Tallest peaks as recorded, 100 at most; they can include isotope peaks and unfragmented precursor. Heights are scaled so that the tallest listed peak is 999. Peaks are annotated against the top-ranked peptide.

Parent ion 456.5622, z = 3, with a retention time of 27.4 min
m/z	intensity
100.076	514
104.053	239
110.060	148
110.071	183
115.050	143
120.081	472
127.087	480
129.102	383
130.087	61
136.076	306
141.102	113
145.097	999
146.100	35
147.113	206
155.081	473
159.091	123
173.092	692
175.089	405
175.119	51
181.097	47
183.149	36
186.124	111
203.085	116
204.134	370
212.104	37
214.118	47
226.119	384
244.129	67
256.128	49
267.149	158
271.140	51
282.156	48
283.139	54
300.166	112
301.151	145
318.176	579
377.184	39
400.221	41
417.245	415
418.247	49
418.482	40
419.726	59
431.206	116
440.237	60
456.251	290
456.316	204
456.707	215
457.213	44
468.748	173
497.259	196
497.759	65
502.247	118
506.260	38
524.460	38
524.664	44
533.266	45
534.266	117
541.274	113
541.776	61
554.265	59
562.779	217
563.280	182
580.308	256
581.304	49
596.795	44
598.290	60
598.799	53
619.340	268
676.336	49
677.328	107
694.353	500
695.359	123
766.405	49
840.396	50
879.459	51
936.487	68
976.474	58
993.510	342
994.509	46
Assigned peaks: 147.11: y1, 204.13: y2, 318.18: y3, 417.25: y4, 580.31: y5, 694.35: y6, 936.49: y7, 468.75: y7++, 993.51: y8, 497.26: y8++, 562.78: y9++, 173.09: b2, 244.13: b3, 129.10: y1-H2O, 130.09: y1-NH3, 186.12: y2-H2O, 300.17: y3-H2O, 301.15: y3-NH3, 400.22: y4-NH3, 677.33: y6-NH3, 976.47: y8-NH3, 554.27: y9-NH3++, 155.08: b2-H2O, 226.12: b3-H2O, 145.10: a2, 175.09: int AM-CO, 203.09: int AM, 214.12: int VN, 271.14: int VNG, 377.18: int NYV, 431.21: int MGK[GG], 502.25: int AMGK[GG], 104.05: imm. M, 136.08: imm. Y, 146.10: a2 isotope, 418.25: y4 isotope, 497.76: y8++ isotope, 563.28: y9++ isotope, 695.36: y6 isotope, 994.51: y8 isotope
Peptide call: ATAMGK[GG]NYVNGK [99%]
Modifications: a diglycine remnant of ubiquitin on K6
Elemental formula: C57H94N18O19S
Calculated mass: 1366.6663 Da
Mass error: -1.1 ppm
Bond coverage: 10 of 11
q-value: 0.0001
Taxon: Mus musculus
Measured neutral mass: 1366.665 Da
Residues the ladder does not order: A1-T2

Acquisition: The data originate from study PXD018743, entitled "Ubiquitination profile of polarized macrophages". The sample was obtained from Mus musculus. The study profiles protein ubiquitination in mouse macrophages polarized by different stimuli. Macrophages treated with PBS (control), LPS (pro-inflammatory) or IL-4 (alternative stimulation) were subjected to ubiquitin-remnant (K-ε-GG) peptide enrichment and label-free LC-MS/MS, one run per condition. Experimental condition: material: macrophages; treatment: interleukin-4; extract: K-ε-GG ubiquitin remnant peptide enrichment. The peptides result from digestion with trypsin. Which instrument and fragmentation? Q Exactive and HCD.